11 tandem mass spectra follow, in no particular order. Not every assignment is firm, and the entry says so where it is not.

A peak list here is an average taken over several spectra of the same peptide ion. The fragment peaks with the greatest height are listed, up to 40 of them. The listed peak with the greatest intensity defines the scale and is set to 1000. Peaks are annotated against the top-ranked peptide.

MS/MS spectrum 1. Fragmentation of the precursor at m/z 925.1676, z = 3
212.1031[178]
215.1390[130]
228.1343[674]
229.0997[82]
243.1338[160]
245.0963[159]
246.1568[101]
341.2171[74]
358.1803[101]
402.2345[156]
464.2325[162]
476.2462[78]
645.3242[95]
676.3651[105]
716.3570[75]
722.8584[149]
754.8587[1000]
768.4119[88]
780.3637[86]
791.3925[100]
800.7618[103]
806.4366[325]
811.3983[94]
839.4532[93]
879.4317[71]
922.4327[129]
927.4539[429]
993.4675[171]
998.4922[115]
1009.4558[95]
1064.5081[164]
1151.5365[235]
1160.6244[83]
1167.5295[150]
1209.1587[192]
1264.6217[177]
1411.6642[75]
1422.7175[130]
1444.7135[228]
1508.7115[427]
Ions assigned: 246.1568 (y2 +AR), 768.4119 (y7), 839.4532 (y8 +A), 1422.7175 (y14), 243.1338 (b2 +EL), 1160.6244 (b22^2), 215.1390 (a2)
Possible identities:
1) ELLPPVALLEKF(deam)PATENAANTVAHAR: possible

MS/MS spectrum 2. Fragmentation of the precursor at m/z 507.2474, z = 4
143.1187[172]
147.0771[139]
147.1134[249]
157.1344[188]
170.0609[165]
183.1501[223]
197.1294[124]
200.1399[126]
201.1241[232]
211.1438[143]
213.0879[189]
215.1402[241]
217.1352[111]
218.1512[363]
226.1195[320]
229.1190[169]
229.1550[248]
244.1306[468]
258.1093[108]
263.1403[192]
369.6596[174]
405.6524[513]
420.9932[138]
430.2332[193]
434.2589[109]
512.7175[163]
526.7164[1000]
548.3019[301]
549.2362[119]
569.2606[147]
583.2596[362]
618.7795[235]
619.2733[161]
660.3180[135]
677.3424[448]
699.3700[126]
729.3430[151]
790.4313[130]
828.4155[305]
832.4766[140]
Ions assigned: 147.1134 (y1 +K), 434.2589 (y3 +MR), 548.3019 (y4 +N), 677.3424 (y5 +E), 790.4313 (y6 +I), 660.3180 (y5-NH3), 157.1344 (a2)
Possible identities:
1) ALTEANGDIELAIENMRK, carrying a potassium ion in place of a proton (+37.956 Da) at an undetermined site: probable

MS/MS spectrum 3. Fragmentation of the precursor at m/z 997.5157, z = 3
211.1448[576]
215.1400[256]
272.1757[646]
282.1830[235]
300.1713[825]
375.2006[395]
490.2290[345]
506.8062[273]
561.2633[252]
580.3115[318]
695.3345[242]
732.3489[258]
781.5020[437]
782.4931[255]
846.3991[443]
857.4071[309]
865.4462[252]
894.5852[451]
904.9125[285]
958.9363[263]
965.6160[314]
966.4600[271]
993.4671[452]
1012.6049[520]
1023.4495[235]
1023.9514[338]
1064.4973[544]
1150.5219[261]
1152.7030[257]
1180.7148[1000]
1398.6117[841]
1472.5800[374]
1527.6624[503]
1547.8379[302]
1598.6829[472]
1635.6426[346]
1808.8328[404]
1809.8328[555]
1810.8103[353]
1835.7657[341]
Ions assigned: 580.3115 (y4), 695.3345 (y5 +D), 865.4462 (y7 +GI), 857.4071 (y15^2), 1810.8103 (y16 +P), 781.5020 (b7), 894.5852 (b8 +L), 965.6160 (b9 +A), 1180.7148 (b11 +SQ), 1152.7030 (a11), 282.1830 (int. PLA), 782.4931 (b7 M+1)
Possible identities:
1) GLRIDLLLASQPLAECCVETGIDYEIR: probable

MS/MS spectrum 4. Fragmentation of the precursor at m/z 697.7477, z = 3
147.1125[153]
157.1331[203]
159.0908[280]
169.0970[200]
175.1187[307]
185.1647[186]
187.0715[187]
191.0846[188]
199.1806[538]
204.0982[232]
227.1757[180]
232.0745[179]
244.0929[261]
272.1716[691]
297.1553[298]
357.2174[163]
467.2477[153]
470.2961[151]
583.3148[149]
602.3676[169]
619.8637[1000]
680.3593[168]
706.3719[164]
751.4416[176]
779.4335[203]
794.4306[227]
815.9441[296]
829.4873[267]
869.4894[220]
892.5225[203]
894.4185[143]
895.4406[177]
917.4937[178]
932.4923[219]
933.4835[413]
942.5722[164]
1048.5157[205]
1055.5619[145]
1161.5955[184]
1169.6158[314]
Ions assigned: 147.1125 (y1 +K), 602.3676 (y5), 829.4873 (y7 +NI), 942.5722 (y8 +I), 619.8637 (y11^2 +PAQ)
Possible identities:
1) KVVADIAGVPAQINIAEVRK: probable

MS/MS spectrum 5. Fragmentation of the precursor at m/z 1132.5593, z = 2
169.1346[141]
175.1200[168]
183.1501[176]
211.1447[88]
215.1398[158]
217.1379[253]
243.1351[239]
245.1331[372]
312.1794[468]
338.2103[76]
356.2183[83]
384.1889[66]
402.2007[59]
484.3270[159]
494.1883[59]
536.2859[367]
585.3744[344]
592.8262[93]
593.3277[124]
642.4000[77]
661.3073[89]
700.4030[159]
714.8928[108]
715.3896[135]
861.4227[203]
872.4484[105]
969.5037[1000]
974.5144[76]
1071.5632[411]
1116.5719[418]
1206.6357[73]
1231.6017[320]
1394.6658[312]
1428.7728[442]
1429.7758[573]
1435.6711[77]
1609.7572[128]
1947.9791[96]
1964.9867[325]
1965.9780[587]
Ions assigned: 175.1200 (y1 +R), 661.3073 (y12^2), 1435.6711 (y13 +N), 402.2007 (b4), 245.1331 (y2-NH3), 384.1889 (b4-H2O)
Possible identities:
1) LS(carb)SAVTNLNNTTTNLSEAQSR: possible

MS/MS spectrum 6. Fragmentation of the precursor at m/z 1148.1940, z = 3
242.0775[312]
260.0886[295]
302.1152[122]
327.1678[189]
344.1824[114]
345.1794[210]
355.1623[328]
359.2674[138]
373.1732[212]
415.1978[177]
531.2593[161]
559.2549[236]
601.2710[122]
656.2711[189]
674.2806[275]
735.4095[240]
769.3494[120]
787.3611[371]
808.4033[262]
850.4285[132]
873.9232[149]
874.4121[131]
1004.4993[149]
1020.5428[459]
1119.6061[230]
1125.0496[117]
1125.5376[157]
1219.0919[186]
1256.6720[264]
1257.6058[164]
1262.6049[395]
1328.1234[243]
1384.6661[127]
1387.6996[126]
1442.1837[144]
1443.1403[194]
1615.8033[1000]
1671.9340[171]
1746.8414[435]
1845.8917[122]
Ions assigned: 359.2674 (y3 +LVK), 735.4095 (y6 +NFD), 850.4285 (y7 +D), 1020.5428 (y9 +GL), 1119.6061 (y10 +V), 1256.6720 (y11 +H), 1387.6996 (y12 +M), 1615.8033 (y14 +PM), 808.4033 (y14^2), 1746.8414 (y15 +M), 873.9232 (y15^2), 1845.8917 (y16 +V), 1125.0496 (y20^2), 1219.0919 (y22^2 +ST), 1262.6049 (y23^2 +S), 1328.1234 (y24^2 +M), 1384.6661 (y25^2 +L), 1442.1837 (y26^2 +D), 874.4121 (y15^2 M+1), 1125.5376 (y20^2 M+1)
Possible identities:
1) (succ)-GSLW(ox)DLMSSTTTSNVMPMMHVGLDNFDLVK: probable
2) (succ)-GSLWDLM(ox)SSTTTSNVMPMMHVGLDNFDLVK: unlikely
The fragments leave the site open.

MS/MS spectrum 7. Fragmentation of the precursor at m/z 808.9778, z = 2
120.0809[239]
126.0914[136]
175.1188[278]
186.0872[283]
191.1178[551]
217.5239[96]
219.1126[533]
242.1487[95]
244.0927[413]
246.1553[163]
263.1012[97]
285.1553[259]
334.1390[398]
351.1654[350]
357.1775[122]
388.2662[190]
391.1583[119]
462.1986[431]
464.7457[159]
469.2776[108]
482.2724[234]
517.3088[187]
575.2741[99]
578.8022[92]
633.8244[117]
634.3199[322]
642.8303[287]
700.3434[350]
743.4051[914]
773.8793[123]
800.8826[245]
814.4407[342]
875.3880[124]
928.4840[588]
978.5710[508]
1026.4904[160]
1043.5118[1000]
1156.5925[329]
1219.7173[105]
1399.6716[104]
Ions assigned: 482.2724 (y4), 978.5710 (y9), 1219.7173 (y11 +AK(ac)), 186.0872 (b2 +GQ), 285.1553 (b3 +V), 469.2776 (b5 +LA), 126.0914 (imm(K(ac)-NH3))
Possible identities:
1) GQVLAK(ac)PGTIKPHTK: probable

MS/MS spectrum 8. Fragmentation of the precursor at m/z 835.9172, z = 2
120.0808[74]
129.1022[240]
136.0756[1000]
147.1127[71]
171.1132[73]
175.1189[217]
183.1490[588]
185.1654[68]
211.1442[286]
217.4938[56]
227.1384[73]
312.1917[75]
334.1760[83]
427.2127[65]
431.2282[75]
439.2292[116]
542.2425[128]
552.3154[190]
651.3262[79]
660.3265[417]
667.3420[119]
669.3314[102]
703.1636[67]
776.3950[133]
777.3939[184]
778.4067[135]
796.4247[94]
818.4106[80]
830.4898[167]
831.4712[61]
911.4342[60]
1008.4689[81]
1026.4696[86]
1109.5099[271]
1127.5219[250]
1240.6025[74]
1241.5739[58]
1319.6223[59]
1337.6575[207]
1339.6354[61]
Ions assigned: 175.1189 (y1 +R), 439.2292 (y3 +YT), 552.3154 (y4 +I), 667.3420 (y5 +D), 796.4247 (y6 +L(ox)), 1026.4696 (y8 +DD), 1127.5219 (y9 +T), 1240.6025 (y10 +I), 1337.6575 (y11 +P), 669.3314 (y11^2), 171.1132 (b2 +LG), 334.1760 (b3 +Y), 431.2282 (b4 +P), 778.4067 (y6-H2O), 1008.4689 (y8-H2O), 1109.5099 (y9-H2O), 660.3265 (y11-H2O^2), 183.1490 (int. PI-CO), 211.1442 (int. PI), 312.1917 (int. PIT), 427.2127 (int. PITD), 542.2425 (int. PITDD), 136.0756 (imm(Y))
Possible identities:
1) LGYPITDDL(ox)DIYTR: confident

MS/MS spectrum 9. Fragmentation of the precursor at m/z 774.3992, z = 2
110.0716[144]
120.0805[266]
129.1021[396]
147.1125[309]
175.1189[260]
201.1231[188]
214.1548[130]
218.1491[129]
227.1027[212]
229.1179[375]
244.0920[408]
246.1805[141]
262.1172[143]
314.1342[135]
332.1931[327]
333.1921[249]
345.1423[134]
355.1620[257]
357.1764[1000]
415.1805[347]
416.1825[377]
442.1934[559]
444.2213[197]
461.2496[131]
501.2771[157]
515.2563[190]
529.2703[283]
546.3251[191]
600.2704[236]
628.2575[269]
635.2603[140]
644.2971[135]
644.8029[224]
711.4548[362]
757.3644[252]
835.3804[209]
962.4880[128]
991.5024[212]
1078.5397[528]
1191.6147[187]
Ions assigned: 147.1125 (y1 +K), 218.1491 (y2 +A), 332.1931 (y3 +N), 546.3251 (y5 +TL), 991.5024 (y9), 1078.5397 (y10 +S), 1191.6147 (y11 +L), 229.1179 (b2 +ID), 357.1764 (b3 +Q), 129.1021 (y1-H2O), 444.2213 (y8-NH3^2), 201.1231 (a2)
Possible identities:
1) IDQLSSDV(ox)QTLNAK: confident

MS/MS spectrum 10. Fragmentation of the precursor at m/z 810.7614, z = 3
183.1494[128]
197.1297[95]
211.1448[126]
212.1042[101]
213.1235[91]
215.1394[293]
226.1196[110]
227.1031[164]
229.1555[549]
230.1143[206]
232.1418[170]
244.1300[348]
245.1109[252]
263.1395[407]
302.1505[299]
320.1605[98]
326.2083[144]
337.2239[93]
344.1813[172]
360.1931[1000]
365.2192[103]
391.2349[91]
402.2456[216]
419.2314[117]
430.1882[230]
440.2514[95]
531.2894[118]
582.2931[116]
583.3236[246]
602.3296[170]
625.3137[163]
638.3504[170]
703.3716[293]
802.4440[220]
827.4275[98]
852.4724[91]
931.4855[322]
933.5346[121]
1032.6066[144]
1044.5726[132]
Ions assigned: 232.1418 (y2 +GR), 402.2456 (y4 +GI), 531.2894 (y5 +E), 602.3296 (y6 +A), 703.3716 (y7 +T), 802.4440 (y8 +V), 931.4855 (y9 +E), 1044.5726 (y10 +I), 320.1605 (b3 +ATF), 419.2314 (b4 +V), 302.1505 (b3-H2O), 391.2349 (a4)
Possible identities:
1) ATFVVD(mmts)PQGIIQAIEVTAEGIGR: probable

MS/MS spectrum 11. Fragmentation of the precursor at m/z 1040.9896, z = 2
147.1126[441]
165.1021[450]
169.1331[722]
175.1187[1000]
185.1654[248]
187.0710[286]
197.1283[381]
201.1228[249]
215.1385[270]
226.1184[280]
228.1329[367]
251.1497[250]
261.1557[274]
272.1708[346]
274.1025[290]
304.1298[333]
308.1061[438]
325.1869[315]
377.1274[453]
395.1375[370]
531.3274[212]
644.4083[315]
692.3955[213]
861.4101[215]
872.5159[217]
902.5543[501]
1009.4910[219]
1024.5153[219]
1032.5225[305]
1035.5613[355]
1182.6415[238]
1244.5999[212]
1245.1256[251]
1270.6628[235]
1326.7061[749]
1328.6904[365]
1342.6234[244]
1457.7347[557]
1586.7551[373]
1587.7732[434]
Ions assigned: 175.1187 (y1 +R), 531.3274 (y4 +IKD), 644.4083 (y5 +I), 872.5159 (y7 +LD), 1270.6628 (y10 +SF(deam)Y), 1587.7732 (y13 +EMG), 308.1061 (b2 +FC(cam)), 395.1375 (b3 +S), 377.1274 (b3-H2O)
Possible identities:
1) FC(cam)SVEMGSF(deam)YLDIIKDR: confident

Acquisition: Derived from Escherichia coli. Frag. method: HCD.